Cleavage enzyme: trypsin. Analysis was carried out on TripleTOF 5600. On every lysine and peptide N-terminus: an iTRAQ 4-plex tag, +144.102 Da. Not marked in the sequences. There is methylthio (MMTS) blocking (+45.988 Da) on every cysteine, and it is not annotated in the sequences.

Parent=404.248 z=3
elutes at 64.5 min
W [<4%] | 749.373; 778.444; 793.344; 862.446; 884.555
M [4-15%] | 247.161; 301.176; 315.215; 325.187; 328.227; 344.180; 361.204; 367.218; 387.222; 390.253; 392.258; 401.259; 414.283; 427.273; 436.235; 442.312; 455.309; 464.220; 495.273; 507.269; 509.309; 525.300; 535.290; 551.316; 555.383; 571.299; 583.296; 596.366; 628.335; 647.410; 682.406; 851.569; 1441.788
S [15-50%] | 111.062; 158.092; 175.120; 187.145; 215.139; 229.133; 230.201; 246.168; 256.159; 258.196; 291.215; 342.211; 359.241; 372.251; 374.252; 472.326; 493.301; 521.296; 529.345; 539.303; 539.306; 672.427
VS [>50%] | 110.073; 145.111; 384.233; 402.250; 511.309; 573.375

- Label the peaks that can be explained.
  y1 +R 175.120, y3 +LA 359.241, y4 +I 472.326, y5 +T 573.375, b1 +L 258.196, b2 +G 315.215, b3 +S 402.250, b4 +H 539.306, y1-NH3 158.092, y2-NH3 229.133, y3-NH3 342.211, b3-H2O 384.233, b4-H2O 521.296, b6-H2O 2+ 361.204, a1 230.201, a3 374.252, a4 511.309, internal-TI-CO 187.145, internal-TI 215.139, internal-TIL 328.227, H immonium 110.073, whole tag 145.111

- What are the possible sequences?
  LGSHVTILAR
Estimated probability: 99%
Not ruled out: none found